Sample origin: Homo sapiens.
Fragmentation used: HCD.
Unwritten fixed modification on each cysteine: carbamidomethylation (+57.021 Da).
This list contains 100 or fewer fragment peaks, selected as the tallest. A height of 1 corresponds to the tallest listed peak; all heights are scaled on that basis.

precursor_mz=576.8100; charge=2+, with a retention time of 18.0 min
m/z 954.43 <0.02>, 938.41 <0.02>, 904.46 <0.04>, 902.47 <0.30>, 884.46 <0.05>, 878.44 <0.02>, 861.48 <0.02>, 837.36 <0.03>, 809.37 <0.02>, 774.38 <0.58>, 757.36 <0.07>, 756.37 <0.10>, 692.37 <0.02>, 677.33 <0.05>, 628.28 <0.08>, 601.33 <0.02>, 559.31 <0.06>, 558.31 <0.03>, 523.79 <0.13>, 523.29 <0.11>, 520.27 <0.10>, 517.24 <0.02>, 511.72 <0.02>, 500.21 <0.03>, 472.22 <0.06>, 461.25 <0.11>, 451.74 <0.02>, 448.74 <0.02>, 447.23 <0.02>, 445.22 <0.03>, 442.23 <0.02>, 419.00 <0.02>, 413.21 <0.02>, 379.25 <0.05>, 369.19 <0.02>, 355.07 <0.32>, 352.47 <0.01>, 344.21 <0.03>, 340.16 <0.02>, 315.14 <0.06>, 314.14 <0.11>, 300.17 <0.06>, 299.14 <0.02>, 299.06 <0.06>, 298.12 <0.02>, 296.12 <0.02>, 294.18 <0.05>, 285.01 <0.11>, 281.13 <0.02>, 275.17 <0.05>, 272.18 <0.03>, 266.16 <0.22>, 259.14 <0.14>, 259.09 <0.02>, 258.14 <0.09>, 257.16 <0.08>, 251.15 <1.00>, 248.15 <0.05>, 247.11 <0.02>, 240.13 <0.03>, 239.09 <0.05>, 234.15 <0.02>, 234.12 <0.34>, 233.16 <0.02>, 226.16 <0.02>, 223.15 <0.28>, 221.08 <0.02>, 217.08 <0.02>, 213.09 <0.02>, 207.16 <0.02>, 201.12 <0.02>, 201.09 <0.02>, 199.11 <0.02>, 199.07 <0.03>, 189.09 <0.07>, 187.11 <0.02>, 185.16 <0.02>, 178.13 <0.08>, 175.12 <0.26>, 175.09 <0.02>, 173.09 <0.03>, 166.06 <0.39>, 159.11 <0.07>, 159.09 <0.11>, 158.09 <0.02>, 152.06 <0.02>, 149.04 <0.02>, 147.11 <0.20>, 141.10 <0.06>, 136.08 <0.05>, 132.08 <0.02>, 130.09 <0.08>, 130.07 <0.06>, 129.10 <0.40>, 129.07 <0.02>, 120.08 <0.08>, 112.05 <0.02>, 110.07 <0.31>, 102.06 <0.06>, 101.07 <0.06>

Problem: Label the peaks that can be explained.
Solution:
m/z 101.07: immonium Q
m/z 110.07: immonium H
m/z 129.10: y1-18
m/z 130.09: y1-17
m/z 147.11: y1
m/z 159.09: immonium W
m/z 189.09: internal TD-28
m/z 199.07: internal TD-18
m/z 199.11: internal PT
m/z 217.08: internal TD
m/z 223.15: a2
m/z 226.16: internal KP
m/z 251.15: b2
m/z 257.16: y2-18
m/z 258.14: y2-17
m/z 266.16: internal HK
m/z 275.17: y2
m/z 296.12: internal PTD-18
m/z 314.14: internal PTD
m/z 315.14: internal WQ
m/z 379.25: b3
m/z 442.23: internal KPTD
m/z 451.74: y7^2
m/z 461.25: y3
m/z 500.21: internal PTDW
m/z 520.27: y8^2
m/z 677.33: y5
m/z 692.37: b6
m/z 756.37: y6-18
m/z 757.36: y6-17
m/z 774.38: y6
m/z 878.44: b7
m/z 884.46: y7-18
m/z 902.47: y7

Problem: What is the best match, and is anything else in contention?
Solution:
#1 LHKPTDWQK | very strong

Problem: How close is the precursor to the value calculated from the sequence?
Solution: The error is -2.9 ppm, given a calculated m/z of 576.8116.

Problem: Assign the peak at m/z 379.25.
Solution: The ion at m/z 379.25 is b3, corresponding to the first 3 residues (LHK), charge 1+.

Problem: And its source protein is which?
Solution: Protein FAM162A (FAM162A, Q96A26), residues 60 to 68.